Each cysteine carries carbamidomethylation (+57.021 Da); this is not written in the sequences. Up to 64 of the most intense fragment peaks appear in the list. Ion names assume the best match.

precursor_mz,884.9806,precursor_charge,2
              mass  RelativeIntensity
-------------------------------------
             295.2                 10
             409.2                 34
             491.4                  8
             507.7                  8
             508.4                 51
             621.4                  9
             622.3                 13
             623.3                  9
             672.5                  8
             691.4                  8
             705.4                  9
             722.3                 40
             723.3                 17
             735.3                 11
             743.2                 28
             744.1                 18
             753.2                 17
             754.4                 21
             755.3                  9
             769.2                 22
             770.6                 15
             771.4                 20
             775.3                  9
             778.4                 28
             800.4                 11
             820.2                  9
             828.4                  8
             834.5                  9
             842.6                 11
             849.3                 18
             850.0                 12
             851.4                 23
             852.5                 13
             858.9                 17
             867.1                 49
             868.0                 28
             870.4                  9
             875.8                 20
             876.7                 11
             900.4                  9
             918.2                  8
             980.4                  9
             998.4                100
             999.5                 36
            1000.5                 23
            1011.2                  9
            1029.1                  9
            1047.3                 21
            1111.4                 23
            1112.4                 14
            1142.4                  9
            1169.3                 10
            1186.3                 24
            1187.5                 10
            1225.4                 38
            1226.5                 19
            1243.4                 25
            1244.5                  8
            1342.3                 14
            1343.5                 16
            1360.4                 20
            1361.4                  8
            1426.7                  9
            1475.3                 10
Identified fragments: 295.2 = y2 | 409.2 = y3 | 508.4 = y4 | 621.4 = y5 | 722.3 = y6 | 723.3 = y6 isotope | 753.2 = b7-H2O | 771.4 = b7 | 828.4 = y14 2+ | 851.4 = y7 | 852.5 = y7 isotope | 875.8 = parent-H2O 2+ | 900.4 = b8-H2O | 918.2 = b8 | 980.4 = y8-H2O | 998.4 = y8 | 999.5 = y8 isotope | 1047.3 = b9 | 1111.4 = y9 | 1112.4 = y9 isotope | 1225.4 = y10 | 1226.5 = y10 isotope | 1243.4 = b11-H2O | 1343.5 = b12-NH3
First choice: LTESLNIFETIVNNR[+6.0201], firm
Mods: a heavy SILAC label on R15
Intensity explained: 50%
Bonds covered: 10 of 14
Protein: Guanine nucleotide-binding protein subunit alpha-13 (Gna13, P27601)
Protein positions: 265-279
Protein's organism: Mus musculus
Observed mass: 1767.947 Da
Stretches of unproven order: T2-L5, N14-R15

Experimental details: The sample comes from Mus musculus. Sample conditions: strain: TtT/GF; material: cultured cells; silac mix: vehicle (light) and SB431542 TGFβ receptor I inhibitor (heavy); fraction: fraction 4. Protease: trypsin. Spectra from LTQ Orbitrap. Fragment m/z values are accurate only to about 0.5.